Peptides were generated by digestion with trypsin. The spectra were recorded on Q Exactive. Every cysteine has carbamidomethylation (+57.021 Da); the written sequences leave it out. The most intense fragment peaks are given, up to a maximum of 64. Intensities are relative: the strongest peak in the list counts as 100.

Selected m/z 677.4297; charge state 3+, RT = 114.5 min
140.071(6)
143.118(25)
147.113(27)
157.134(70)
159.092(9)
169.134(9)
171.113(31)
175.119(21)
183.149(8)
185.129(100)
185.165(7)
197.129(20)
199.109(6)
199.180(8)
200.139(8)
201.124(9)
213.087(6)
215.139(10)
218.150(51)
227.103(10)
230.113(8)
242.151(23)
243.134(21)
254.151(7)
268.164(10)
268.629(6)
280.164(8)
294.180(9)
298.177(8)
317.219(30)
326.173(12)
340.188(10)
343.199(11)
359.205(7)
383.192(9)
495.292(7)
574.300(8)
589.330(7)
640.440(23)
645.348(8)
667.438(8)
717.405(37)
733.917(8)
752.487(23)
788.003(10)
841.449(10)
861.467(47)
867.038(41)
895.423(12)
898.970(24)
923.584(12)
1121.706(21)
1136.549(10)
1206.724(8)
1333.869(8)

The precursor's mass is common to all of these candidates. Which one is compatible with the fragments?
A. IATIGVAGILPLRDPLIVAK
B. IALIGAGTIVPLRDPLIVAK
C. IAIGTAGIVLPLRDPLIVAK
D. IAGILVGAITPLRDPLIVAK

C, peptide IAIGTAGIVLPLRDPLIVAK. Matched b and y ions: 8 for A, 10 for B, 12 for C and 8 for D.

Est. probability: 99%
Assignments:
* 143.118 = int(IG-CO)
* 147.113 = y1
* 157.134 = a2
* 171.113 = int(IG)
* 185.129 = b2
* 200.139 = y2-H2O
* 201.124 = y2-NH3
* 213.087 = int(DP)
* 218.150 = y2
* 230.113 = int(GTA)
* 242.151 = int(AIG)
* 317.219 = y3
* 326.173 = int(DPL)
* 343.199 = int(AIGT)
* 640.440 = y6
* 667.438 = y12++
* 752.487 = y14++
* 788.003 = y15++
* 867.038 = y17++
* 923.584 = y18++
* 1121.706 = y10
* 1333.869 = y12